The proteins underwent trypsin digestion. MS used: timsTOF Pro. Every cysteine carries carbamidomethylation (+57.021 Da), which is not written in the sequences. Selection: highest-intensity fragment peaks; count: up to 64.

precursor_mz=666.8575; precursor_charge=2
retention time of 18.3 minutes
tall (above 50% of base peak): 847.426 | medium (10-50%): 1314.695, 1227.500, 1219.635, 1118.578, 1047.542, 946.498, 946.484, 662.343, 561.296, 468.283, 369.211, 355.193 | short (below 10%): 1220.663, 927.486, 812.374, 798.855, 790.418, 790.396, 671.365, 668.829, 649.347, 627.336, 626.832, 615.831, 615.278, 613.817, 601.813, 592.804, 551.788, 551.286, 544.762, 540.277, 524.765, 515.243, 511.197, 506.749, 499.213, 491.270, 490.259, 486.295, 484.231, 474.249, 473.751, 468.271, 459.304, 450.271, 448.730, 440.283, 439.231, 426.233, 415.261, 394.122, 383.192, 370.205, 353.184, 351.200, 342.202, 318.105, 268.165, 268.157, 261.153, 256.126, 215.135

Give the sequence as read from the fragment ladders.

The precursor is at m/z 666.8575, its charge is 2+, and its neutral mass is 1331.700 Da.

Reading the y ions from the C-terminus, with water plus a proton (19.018) as the start:
y2 261.153: +242.135 = a mass that would fit E + L/I, or K + N
y? 490.259: +229.106 = a mass that would fit Q + T
y? 561.296: +71.037 = A
y? 662.343: +101.047 = T
y? 790.396: +128.053 = Q
y? 847.426: +57.030 = G
y? 946.498: +99.072 = V
y? 1047.542: +101.044 = T
y? 1118.578: +71.036 = A
y? 1219.635: +101.057 = T
Subtract the last y ion from the whole peptide (MH+): 113.07 = L/I

The b ladder begins at 1.007 (a proton) and is read from the N-terminus:
b? 486.295: +485.288 = a gap (residues unknown)
b? 671.365: +185.070 = a mass that would fit A + N, or G + Q

The steps fix LTATVGQTA(229.106 Da)(242.135 Da), where a mass stands for residues that they leave open. Any L could be I.

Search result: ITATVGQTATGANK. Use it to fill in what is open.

229.106 = TGA (calculated 229.106)
242.135 = NK (calculated 242.138)
Peptide mass: 1331.704 Da (calculated).

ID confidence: very strong, 99%
Annotated peaks: 261.153 (y(2)), 490.259 (y(5)), 561.296 (y(6)), 662.343 (y(7)), 790.396 (y(8)), 847.426 (y(9)), 946.498 (y(10)), 473.751 (y(10)^2), 1047.542 (y(11)), 1118.578 (y(12)), 1219.635 (y(13)), 486.295 (b(5)), 671.365 (b(7)), 551.286 (y(12)-17^2), 601.813 (y(13)-17^2), 268.165 (b(3)-18), 369.211 (b(4)-18), 468.283 (b(5)-18), 927.486 (b(10)-17), 551.788 (y(12)-17^2 isotope)